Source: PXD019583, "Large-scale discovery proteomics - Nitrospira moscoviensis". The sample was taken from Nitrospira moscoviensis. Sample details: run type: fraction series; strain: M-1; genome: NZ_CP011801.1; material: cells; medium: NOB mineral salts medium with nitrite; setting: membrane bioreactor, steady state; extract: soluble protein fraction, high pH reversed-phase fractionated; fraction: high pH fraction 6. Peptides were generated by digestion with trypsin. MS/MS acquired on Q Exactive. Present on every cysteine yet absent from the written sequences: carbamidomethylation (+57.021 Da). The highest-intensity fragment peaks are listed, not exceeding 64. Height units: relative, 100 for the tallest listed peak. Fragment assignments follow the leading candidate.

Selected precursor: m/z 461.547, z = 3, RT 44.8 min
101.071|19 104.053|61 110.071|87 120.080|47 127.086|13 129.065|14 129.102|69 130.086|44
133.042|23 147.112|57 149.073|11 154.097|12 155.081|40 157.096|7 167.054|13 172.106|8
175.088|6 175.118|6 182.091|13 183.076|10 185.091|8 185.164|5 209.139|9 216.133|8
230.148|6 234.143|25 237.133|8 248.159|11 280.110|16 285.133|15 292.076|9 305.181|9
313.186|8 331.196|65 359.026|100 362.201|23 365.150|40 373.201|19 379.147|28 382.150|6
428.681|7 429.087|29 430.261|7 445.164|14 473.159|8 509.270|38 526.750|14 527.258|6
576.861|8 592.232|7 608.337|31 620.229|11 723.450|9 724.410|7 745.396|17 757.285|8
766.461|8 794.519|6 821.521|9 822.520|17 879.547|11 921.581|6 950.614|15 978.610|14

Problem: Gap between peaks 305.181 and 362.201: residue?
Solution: They sit 57.020 apart, and that matches glycine (G) (residue mass 57.021).

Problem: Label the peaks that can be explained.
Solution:
  101.071 a1
  104.053 imm. M
  110.071 imm. H
  120.080 imm. F
  129.102 y1-H2O
  130.086 y1-NH3
  133.042 imm. C(cam)
  147.112 y1
  172.106 a2
  182.091 b2-H2O
  183.076 b2-NH3
  209.139 internal-HV-CO
  230.148 y2-H2O
  237.133 internal-HV
  248.159 y2
  285.133 internal-FH
  292.076 internal-MC
  305.181 y3
  362.201 y4
  373.201 y7^2
  379.147 b6-H2O^2
  428.681 b7-H2O^2
  445.164 internal-CFH
  473.159 b4-H2O
  509.270 y5
  526.750 y9^2
  608.337 y6
  620.229 b5-H2O
  745.396 y7
  757.285 b6-H2O

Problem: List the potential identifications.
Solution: QAMCFHVFGGTK
Confidence in the match: confident, 99%
Next best: -

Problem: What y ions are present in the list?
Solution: y1, y2, y3, y4, y5, y6, y7 and y9.

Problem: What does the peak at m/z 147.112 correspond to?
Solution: Ion: y1. m/z: 147.112. Corresponds to the last residue (K), charge 1+.